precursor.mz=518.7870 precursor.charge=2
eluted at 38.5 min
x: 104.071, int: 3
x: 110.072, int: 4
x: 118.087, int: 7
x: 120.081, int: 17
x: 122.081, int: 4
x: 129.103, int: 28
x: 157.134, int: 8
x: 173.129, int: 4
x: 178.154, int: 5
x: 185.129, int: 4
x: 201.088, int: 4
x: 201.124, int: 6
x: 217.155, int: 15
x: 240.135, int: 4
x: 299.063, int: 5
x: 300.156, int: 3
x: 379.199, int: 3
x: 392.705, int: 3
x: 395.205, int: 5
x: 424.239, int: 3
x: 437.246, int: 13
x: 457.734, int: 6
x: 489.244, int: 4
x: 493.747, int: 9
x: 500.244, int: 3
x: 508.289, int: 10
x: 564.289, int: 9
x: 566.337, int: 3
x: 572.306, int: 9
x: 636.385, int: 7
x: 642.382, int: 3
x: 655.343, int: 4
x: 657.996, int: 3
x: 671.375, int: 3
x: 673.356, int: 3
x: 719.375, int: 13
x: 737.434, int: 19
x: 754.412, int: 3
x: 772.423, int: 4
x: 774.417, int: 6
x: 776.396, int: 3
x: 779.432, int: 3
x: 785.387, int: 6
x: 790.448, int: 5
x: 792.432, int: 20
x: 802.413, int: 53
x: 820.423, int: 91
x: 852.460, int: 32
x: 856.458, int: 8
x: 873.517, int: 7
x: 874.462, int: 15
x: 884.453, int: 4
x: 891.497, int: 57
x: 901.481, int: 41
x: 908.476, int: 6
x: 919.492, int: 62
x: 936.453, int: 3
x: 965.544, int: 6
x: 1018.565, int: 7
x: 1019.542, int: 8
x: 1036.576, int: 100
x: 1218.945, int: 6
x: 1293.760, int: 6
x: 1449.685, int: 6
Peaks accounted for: y1 +V at 118.087 | y2 +V at 217.155 | y7 at 779.432 | y8 +E at 908.476 | b5 at 572.306 | b6 +F at 719.375 | b7 +T at 820.423 | b8 +V at 919.492 | b2-H2O at 240.135 | b7-H2O at 802.413 | b8-H2O at 901.481 | a7 at 792.432 | a8 at 891.497 | precursor at 1036.576 | immonium F at 120.081
Candidates:
1) KEKADFTVV (prob. 0.99)
Elemental formula: C47H77N11O15
Calculated monoisotopic mass: 1035.5601 Da
Error: -0.6 ppm
Matched intensity: 60%
Backbone bonds with an ion: 6 of 8
Protein match: DNA ligase 3 (LIG3, P49916)
Taxon: Homo sapiens
Measured neutral mass: 1035.559 Da
Residues whose order the peaks leave open: K3-D5
Further peaks fit a co-eluting peptide: ALDTKIGRY, charge 2, m/z 518.79; its peaks: b2 at 185.129 | b3 at 300.156 | y3 at 395.205 | y4 at 508.289 | y5 at 636.385 | b6 at 642.382 | y6 at 737.434 | y7 at 852.460 | y8 at 965.544

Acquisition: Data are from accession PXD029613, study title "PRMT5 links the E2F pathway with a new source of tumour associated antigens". Sampled organism(s): Homo sapiens. Experimental condition: strain: HCT116; material: colon cancer cells. Enzyme field: none; sample not digested. Measurements were performed with Orbitrap Fusion Lumos as the instrument.